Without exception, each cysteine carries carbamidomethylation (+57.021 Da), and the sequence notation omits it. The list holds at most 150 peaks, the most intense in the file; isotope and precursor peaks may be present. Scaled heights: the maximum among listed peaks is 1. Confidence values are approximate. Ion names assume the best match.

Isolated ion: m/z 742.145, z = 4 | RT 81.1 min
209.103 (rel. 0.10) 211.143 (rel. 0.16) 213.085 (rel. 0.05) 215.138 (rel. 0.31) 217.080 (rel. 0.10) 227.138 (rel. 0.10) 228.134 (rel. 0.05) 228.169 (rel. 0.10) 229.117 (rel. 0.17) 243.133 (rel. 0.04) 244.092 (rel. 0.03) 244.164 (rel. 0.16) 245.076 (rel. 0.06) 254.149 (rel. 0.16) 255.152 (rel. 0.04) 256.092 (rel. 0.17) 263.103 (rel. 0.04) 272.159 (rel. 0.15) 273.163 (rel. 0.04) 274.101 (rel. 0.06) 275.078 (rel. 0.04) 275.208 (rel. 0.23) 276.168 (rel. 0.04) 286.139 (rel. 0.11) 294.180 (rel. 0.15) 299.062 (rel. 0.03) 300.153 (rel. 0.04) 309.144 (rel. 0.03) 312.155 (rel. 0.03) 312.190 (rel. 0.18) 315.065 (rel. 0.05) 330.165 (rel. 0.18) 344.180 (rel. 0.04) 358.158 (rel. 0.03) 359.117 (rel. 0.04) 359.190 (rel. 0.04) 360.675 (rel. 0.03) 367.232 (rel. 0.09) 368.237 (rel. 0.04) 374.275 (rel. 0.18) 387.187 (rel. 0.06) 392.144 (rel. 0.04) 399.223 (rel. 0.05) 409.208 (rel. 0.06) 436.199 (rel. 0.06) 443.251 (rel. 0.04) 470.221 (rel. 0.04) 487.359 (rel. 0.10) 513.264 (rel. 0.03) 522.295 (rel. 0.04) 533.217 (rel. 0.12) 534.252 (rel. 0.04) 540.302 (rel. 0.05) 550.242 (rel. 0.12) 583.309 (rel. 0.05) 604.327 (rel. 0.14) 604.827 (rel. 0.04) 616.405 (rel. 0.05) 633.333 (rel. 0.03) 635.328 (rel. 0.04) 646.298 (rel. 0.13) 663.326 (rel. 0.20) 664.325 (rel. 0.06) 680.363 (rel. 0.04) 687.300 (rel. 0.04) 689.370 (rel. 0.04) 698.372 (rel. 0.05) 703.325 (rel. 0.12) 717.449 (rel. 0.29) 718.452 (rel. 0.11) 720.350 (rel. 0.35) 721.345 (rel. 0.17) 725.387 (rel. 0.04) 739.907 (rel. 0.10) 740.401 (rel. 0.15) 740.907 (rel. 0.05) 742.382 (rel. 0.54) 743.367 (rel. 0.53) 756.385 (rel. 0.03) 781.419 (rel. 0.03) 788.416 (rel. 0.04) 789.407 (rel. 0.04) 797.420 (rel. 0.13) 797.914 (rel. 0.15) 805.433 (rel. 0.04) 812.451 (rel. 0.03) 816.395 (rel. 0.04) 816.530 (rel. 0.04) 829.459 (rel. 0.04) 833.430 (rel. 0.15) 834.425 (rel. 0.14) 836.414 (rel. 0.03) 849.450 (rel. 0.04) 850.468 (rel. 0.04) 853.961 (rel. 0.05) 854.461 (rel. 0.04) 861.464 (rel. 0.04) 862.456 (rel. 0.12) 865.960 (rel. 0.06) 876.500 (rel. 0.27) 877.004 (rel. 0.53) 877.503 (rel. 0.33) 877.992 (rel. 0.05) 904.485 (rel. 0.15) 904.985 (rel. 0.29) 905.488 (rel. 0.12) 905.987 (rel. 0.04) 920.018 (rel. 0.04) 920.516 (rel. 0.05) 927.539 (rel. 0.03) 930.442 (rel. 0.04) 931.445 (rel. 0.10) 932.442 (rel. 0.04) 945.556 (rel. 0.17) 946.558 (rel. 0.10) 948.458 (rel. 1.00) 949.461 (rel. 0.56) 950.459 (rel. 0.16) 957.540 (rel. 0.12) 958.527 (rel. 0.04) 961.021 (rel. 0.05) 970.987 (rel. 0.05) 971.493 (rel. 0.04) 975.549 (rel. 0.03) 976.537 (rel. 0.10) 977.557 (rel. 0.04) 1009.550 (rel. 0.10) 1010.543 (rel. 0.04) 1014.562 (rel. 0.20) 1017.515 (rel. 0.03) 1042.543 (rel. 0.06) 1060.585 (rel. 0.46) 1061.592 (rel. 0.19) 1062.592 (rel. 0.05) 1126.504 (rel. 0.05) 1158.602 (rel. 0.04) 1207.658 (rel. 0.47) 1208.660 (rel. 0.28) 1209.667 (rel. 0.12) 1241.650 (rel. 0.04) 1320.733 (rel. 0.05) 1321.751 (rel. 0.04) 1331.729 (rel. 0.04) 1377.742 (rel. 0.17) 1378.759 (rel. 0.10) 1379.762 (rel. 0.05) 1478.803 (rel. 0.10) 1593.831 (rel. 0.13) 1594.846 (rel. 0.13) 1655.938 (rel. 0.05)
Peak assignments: internal PI = 211.14 | internal DP = 213.09 | internal IT = 215.14 | internal DT = 217.08 | internal NL = 228.13 | internal VK = 228.17 | internal LD = 229.12 | internal EI = 243.13 | internal DE = 245.08 | internal TGL-18 = 254.15 | internal TGL-18 13C = 255.15 | internal DTG-18 = 256.09 | internal FD = 263.10 | internal TGL = 272.16 | internal TGL 13C = 273.16 | internal DTG = 274.10 | internal CN = 275.08 | y2 = 275.21 | b2 = 276.17 | internal GLD = 286.14 | internal PIT-18 = 294.18 | internal TLD-18 = 312.16 | internal PIT = 312.19 | internal TLD = 330.17 | internal TEI = 344.18 | b6^2 = 360.68 | y3 = 374.28 | internal LDTG = 387.19 | internal FDE = 392.14 | internal LGLD = 399.22 | b3 = 436.20 | internal ITLD = 443.25 | y4 = 487.36 | b4-17 = 533.22 | internal PITLD = 540.30 | b4 = 550.24 | y10^2 = 604.33 | y10^2 13C = 604.83 | y5 = 616.41 | a5 = 635.33 | b5-17 = 646.30 | b5 = 663.33 | b5 13C = 664.33 | b6-17 = 703.33 | y6 = 717.45 | y6 13C = 718.45 | b6 = 720.35 | y13^2 = 739.91 | y14-18^2 = 788.42 | y14^2 = 797.42 | a7 = 805.43 | b7-17 = 816.40 | b7 = 833.43 | y15^2 = 853.96 | y15^2 13C = 854.46 | y16^2 = 904.49 | y16^2 13C = 904.99 | y16^2 13C2 = 905.49 | y16^2 13C3 = 905.99 | y8-18 = 927.54 | b8-18 = 930.44 | y8 = 945.56 | y8 13C = 946.56 | b8 = 948.46 | b8 13C = 949.46 | b8 13C2 = 950.46 | y17^2 = 961.02 | y18^2 = 1009.55 | y9 = 1060.59 | y9 13C = 1061.59 | y9 13C2 = 1062.59 | b10 = 1158.60 | y10 = 1207.66 | y10 13C = 1208.66 | y10 13C2 = 1209.67 | y11 = 1320.73 | y12 = 1377.74 | y13 = 1478.80 | y14 = 1593.83 | y14 13C = 1594.85
Candidates:
  KFCNLGLDPITLDTGLFDEVTEIVKK | 0.99
Mods: only the fixed ones
Chemical formula: C134H217N31O42S
Intensity explained: 64%
Backbone bonds with an ion: 22 of 25
Protein: NAD-dependent epimerase/dehydratase domain-containing protein (PTTT1_LOCUS6303, A0A8J9S0J9)
Location: 286-311
Precursor neutral mass: 2964.551 Da
Order taken from the database: K1-F2, E19-V20

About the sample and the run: The analysed material came from Phaeodactylum tricornutum. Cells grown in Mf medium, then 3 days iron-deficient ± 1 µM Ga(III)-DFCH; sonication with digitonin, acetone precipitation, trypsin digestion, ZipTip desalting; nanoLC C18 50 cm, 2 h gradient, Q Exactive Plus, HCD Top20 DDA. The protein sample was treated with trypsin for digestion. Note that the instrument was Q Exactive Plus.